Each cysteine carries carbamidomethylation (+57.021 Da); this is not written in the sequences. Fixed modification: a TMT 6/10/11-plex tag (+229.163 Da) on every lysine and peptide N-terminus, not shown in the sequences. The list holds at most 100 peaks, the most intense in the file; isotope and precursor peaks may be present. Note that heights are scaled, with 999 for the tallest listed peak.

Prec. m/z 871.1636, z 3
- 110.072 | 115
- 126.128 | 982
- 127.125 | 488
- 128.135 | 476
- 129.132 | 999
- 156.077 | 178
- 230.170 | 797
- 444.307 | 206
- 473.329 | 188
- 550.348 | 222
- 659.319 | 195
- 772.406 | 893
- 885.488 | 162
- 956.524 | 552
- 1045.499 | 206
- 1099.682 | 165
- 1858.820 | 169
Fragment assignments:
473.329  y2
444.307  y4++
1099.682  y6
550.348  y6++
659.319  b5
772.406  b6
885.488  b7
956.524  b8
230.170  whole tag
126.128  tag reporter
127.125  tag reporter
128.135  tag reporter
129.132  tag reporter
Plausible peptides:
1. DAGEGLLAVQITDPDGKPK (confidence 0.90)
Chemical formula: C107[13C]12H198N25[15N]3O36; Monoisotopic mass: 2610.4837 Da; Mass error: -5.6 ppm; Share of listed intensity explained: 90%; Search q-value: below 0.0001; Source protein: Filamin-A isoform X1 (flna, A0A8M3AYA1); Protein positions: 1484-1502; Measured neutral mass: 2610.469 Da; Stretches of unproven order: D1-G5, V9-D13, P14-D15, G16-K17, P18-K19

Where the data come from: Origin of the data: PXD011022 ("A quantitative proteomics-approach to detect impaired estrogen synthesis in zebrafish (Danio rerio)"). The sample was taken from Danio rerio. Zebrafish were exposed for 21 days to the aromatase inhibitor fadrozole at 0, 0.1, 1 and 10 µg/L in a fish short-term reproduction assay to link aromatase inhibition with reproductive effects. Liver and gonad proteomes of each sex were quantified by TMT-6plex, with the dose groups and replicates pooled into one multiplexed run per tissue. The proteins had been digested by trypsin. Note that the instrument was Q Exactive.